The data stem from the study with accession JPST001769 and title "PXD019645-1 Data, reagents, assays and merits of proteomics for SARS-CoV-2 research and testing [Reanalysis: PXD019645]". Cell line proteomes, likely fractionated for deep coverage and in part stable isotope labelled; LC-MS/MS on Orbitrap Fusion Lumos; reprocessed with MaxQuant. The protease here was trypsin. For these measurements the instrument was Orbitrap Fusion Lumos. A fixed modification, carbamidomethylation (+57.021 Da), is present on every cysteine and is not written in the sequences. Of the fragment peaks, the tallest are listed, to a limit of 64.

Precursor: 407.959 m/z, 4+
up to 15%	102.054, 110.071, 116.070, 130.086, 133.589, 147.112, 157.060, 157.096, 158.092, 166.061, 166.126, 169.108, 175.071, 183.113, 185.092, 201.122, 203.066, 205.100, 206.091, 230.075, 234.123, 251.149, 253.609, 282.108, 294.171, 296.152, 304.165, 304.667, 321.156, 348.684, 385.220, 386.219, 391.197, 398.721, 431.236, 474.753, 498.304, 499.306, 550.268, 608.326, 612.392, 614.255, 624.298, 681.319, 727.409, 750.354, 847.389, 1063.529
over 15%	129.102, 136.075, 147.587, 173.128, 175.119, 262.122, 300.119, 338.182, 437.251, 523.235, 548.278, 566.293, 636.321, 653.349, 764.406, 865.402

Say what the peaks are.
175.12 = y1 +R, 338.18 = y2 +Y, 437.25 = y3 +V, 566.29 = y4 +E, 681.32 = y5 +D, 865.40 = y7 +PS, 294.17 = b2 +RH, 147.59 = b2^2, 205.10 = b3^2 +D, 523.24 = b4 +N, 262.12 = b4^2, 636.32 = b5 +I, 764.41 = b6 +K, 431.24 = b7^2 +P, 474.75 = b8^2 +S, 1063.53 = b9 +D, 158.09 = y1-NH3, 321.16 = y2-NH3, 548.28 = y4-H2O, 847.39 = y7-H2O, 253.61 = b4-NH3^2, 608.33 = a5, 157.10 = internal-PS-CO, 175.07 = internal-SD-CO, 185.09 = internal-PS, 203.07 = internal-SD, 230.08 = internal-DN, 282.11 = internal-PSD-H2O, 300.12 = internal-PSD, 102.05 = immonium E, 110.07 = immonium H, 136.08 = immonium Y

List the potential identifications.
* RHDNIKPSDEVYR 99%

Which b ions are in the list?
b2, b3, b4, b5, b6, b7, b8 and b9.

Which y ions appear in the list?
y1, y2, y3, y4, y5 and y7.